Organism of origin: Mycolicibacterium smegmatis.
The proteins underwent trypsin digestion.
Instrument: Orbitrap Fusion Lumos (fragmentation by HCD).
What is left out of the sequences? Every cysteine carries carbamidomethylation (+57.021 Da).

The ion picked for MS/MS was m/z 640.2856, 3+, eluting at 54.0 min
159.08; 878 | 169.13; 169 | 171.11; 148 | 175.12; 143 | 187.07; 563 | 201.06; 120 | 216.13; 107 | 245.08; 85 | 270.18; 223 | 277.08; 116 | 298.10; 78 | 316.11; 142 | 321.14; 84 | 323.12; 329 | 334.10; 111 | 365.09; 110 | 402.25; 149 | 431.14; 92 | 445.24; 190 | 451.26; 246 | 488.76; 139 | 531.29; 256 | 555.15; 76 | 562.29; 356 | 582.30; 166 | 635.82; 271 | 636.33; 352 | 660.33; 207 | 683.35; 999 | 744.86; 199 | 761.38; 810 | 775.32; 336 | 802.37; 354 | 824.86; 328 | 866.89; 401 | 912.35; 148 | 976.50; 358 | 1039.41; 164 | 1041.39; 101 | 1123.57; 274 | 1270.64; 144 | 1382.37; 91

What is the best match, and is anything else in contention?
DAEDW(+31.99)FFSKTEELNR, 0.90

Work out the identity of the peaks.
175.12 (y1 +R), 402.25 (y3 +LN), 531.29 (y4 +E), 660.33 (y5 +E), 761.38 (y6 +T), 445.24 (y7 2+ +K), 976.50 (y8 +S), 488.76 (y8 2+), 1123.57 (y9 +F), 562.29 (y9 2+), 1270.64 (y10 +F), 635.82 (y10 2+), 744.86 (y11 2+ +W(+31.99)), 802.37 (y12 2+ +D), 866.89 (y13 2+ +E), 187.07 (b2 +DA), 316.11 (b3 +E), 431.14 (b4 +D), 298.10 (b3-H2O), 159.08 (a2), 216.13 (internal-SK), 245.08 (internal-ED), 334.10 (internal-DW(+31.99)), 636.33 (y10 2+ isotope)